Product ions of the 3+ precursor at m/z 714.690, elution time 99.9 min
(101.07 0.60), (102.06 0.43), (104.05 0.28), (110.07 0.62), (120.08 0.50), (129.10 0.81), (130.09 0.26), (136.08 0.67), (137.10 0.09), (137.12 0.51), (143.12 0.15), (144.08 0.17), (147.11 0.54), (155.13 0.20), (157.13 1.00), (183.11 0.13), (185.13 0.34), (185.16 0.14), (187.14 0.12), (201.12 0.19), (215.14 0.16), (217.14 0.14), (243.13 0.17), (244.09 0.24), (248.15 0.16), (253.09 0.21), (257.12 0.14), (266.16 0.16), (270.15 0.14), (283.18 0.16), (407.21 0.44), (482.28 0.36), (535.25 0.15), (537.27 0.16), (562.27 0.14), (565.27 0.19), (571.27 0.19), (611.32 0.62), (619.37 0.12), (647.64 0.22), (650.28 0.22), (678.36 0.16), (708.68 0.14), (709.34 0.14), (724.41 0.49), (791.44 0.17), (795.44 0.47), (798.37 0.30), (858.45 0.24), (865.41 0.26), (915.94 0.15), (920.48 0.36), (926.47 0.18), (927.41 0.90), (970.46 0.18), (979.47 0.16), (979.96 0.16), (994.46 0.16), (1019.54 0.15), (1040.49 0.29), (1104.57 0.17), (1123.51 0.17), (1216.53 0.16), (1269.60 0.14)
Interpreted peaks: 157.13 a2; 129.10 y1-H2O; 110.07 Imm-H; 101.07 Imm-Q; 147.11 y1; 102.06 Imm-E; 920.48 b8; 185.13 b2; 104.05 Imm-M; 865.41 y7; 130.09 y1-NH3; 650.28 y5; 565.27 b5; 970.46 y16-H2O^2; 1123.51 y9; 791.44 b7; 994.46 y8; 537.27 a5; 678.36 b6; 979.47 y16^2; 1019.54 b9; 535.25 y4; 708.68 precursor-H2O^3
First choice: AIQDHLLEVEQ(deam)SKDQMEK
How sure: 85%
Other contenders: AIQDHLLEVEQSKDQMEK selected as M+1 (10%)
Modifications: deamidation on Q11
Molecular formula: C90H148N24O34S
Share of listed intensity explained: 42%
Bond coverage: 11 of 17
Order not fixed by the main ion series: A1-I2, Q3-H5, S12-K13, Q15-E17

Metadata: Source species: Homo sapiens. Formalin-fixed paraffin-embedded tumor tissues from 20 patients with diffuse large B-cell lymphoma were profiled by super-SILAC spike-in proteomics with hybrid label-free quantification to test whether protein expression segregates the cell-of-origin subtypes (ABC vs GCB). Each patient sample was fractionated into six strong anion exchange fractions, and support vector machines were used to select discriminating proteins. Conditions of this sample: material: formalin-fixed paraffin-embedded tumor tissue; clinical group: diffuse large B-cell lymphoma; mixed: patient tumor and super-SILAC cell line standard; extract: tryptic peptides, strong anion exchange fractionation. The peptides come from proteins digested with trypsin. Tandem mass spectra were obtained by HCD.